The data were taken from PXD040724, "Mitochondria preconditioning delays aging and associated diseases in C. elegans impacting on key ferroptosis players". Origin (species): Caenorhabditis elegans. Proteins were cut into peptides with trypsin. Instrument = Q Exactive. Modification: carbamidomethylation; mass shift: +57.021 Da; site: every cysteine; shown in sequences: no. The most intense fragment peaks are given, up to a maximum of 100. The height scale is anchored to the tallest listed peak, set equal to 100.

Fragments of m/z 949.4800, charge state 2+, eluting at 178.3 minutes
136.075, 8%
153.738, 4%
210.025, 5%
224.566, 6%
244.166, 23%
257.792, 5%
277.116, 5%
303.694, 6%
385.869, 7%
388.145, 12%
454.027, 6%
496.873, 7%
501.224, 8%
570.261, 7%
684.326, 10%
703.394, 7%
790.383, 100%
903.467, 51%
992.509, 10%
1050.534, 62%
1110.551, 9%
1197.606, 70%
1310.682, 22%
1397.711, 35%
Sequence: SGDQLSLFFLPFQENR (prob. 90%)
Modifications: none | Matched intensity: 76% | Bonds covered: 7 of 15 | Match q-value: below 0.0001 | Source protein: AO13 ankyrin (unc-44, Q17343) | Protein's organism: Caenorhabditis elegans | Observed mass: 1896.945 Da
Annotated peaks: 388.15: b4; 501.22: b5; 684.33: b7-NH3; 790.38: y6; 903.47: y7; 1050.53: y8; 1197.61: y9; 1310.68: y10; 1397.71: y11